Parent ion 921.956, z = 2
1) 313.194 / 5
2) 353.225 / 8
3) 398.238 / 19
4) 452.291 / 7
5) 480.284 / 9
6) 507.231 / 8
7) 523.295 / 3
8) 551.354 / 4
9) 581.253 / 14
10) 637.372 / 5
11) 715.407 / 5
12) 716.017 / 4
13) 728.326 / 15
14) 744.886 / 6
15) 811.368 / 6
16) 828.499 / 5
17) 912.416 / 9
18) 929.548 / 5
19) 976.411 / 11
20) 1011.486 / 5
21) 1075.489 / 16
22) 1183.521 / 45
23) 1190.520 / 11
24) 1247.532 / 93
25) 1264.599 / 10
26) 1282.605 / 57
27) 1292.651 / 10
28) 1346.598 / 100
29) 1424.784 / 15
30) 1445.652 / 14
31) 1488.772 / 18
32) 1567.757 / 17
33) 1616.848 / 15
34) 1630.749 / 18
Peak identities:
ion	m/z
y4	581.253
y5	728.326
y7	976.411
y8	1075.489
y9	1190.520
y10	1247.532
y11	1346.598
y12	1445.652
y14	1630.749
b4	398.238
y6-CH4SO	811.368
y7-CH4SO	912.416
y8-CH4SO	1011.486
y11-CH4SO	1282.605
b5-NH3	480.284
Putative peptide: IVANVVGDVTM[Oxidation]FSEW[Dioxidation]K, probability 0.85; else other, probability 0.15
Mods: oxidation on M11 and dioxidation on W15 | Calculated monoisotopic mass: 1841.8870 Da | Share of listed intensity explained: 67% | Bonds covered: 9 of 15 | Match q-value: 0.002 | Order not shown by the fragments: I1-V2, A3-N4, T10-M11, S13-K16

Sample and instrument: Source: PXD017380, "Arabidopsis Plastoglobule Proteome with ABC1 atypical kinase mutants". The sample was sourced from Arabidopsis thaliana. The enzyme used for digestion was trypsin. Measurements were performed with Q Exactive as the instrument.